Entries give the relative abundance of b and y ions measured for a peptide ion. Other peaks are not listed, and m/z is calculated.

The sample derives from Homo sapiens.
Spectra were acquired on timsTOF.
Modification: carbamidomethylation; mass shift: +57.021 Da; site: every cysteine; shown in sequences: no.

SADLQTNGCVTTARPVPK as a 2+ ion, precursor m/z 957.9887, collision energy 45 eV
274.103, 422 b3
387.187, 789 b4
515.246, 1000 b5
667.425, 522 y6
869.520, 544 y8
968.589, 645 y9
1128.619, 645 y10

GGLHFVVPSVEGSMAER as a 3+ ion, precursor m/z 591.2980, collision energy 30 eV
375.199, 265 y3
483.221, 292 y9^2
497.279, 40 b10^2
506.239, 305 y4
512.262, 399 b5
531.748, 359 y10^2
593.271, 256 y5
611.330, 332 b6
650.293, 1000 y6
704.350, 282 y13^2
710.398, 386 b7
779.335, 363 y7
829.422, 144 y15^2
878.404, 381 y8
894.483, 233 b9

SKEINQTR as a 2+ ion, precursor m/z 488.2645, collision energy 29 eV
276.167, 422 y2
345.177, 500 b3
404.225, 484 y3
518.268, 609 y4
631.352, 1000 y5
760.395, 844 y6

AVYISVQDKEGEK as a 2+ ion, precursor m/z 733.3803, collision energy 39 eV
333.177, 272 y3
334.176, 508 b3
447.260, 289 b4
462.219, 195 y4
534.292, 301 b5
590.314, 260 y5
705.341, 337 y6
833.400, 240 y7
876.446, 142 b8
932.468, 337 y8
1019.500, 1000 y9
1132.584, 228 y10
1133.584, 199 b10
1295.648, 240 y11

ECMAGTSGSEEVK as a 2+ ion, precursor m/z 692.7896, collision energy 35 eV
290.081, 802 b2
421.121, 811 b3
492.158, 811 b4
648.320, 459 y6
650.227, 90 b6
735.352, 585 y7
836.400, 1000 y8
893.421, 766 y9
964.458, 559 y10
1095.499, 198 y11

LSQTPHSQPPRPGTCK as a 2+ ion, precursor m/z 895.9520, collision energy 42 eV
562.265, 505 y5
664.341, 1000 b6
751.373, 361 b7
815.419, 567 y7
912.472, 412 y8
1040.531, 742 y9
1264.621, 629 y11
1462.722, 309 y13

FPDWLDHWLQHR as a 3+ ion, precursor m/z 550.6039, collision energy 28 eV
312.178, 327 y2
370.204, 378 y5^2
440.236, 327 y3
496.246, 660 y7^2
552.789, 1000 y8^2
553.320, 250 y4
645.828, 378 y9^2
703.342, 570 y10^2
739.400, 308 y5
751.868, 551 y11^2
876.459, 365 y6
911.405, 147 b7

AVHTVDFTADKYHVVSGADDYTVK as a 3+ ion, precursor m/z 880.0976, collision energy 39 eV
308.172, 383 b3
409.219, 259 b4
508.288, 306 b5
510.292, 487 y4
529.251, 378 b10^2
623.315, 378 b6
625.319, 539 y5
645.820, 311 y12^2
727.352, 544 y13^2
743.360, 311 b13^2
770.383, 280 b7
791.399, 451 y14^2
792.894, 451 b14^2
868.405, 544 y8
871.431, 218 b8
884.431, 270 y16^2
942.468, 249 b9
955.437, 114 y9
1008.489, 440 y18^2
1054.505, 104 y10
1057.495, 228 b10
1065.000, 378 b20^2
1066.003, 1000 y19^2
1115.537, 523 y20^2
1166.061, 518 y21^2
1185.590, 254 b11
1290.632, 238 y12

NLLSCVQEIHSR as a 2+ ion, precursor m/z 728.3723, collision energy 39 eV
341.218, 612 b3
641.337, 506 y5
769.395, 612 y6
868.464, 306 y7
1028.494, 1000 y8
1057.535, 776 b9
1115.526, 506 y9
1228.610, 376 y10

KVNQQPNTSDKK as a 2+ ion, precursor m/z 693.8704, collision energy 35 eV
275.208, 513 y2
342.214, 437 b3
598.331, 297 b5
695.383, 494 b6
789.410, 456 y7
809.426, 127 b7
917.469, 1000 y8
1112.533, 272 b10
1159.570, 399 y10
1240.628, 310 b11
1258.639, 304 y11

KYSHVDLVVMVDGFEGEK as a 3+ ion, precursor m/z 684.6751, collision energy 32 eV
365.680, 411 b6^2
422.222, 561 b7^2
471.756, 1000 b8^2
506.226, 583 y9^2
516.257, 144 b4
521.290, 133 b9^2
615.325, 144 b5
666.309, 783 y6
730.352, 311 b6
781.336, 56 y7
843.436, 228 b7
880.405, 433 y8
942.504, 361 b8
1011.445, 283 y9
1041.573, 267 b9
1110.514, 261 y10
1172.613, 278 b10

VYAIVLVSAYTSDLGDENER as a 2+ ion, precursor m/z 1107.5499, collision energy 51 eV
263.139, 425 b2
334.176, 1000 b3
447.260, 632 b4
546.329, 915 b5
547.247, 321 y4
659.413, 208 b6
719.295, 868 y6
758.481, 670 b7
845.513, 500 b8
1034.438, 547 y9
1079.614, 481 b10
1135.486, 462 y10
1298.550, 311 y11
1369.587, 330 y12

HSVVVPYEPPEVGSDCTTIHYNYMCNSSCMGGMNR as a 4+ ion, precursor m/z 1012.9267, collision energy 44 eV
324.167, 543 b3
423.235, 814 b4
477.224, 371 y4
522.303, 457 b5
534.245, 556 y5
667.343, 424 b12^2
782.420, 292 b7
911.462, 1000 b8
912.348, 550 y8
977.946, 616 b18^2
991.365, 371 y16^2
999.380, 424 y9
1113.423, 271 y10
1234.610, 60 b11
1408.045, 364 y24^2
1472.566, 569 y25^2
1521.092, 225 y26^2

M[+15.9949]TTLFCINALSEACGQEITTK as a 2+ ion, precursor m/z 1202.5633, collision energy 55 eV
349.208, 482 y3
350.138, 347 b3
463.222, 1000 b4
883.405, 234 b7
1007.483, 383 y9
1181.569, 270 b10
1223.557, 319 y11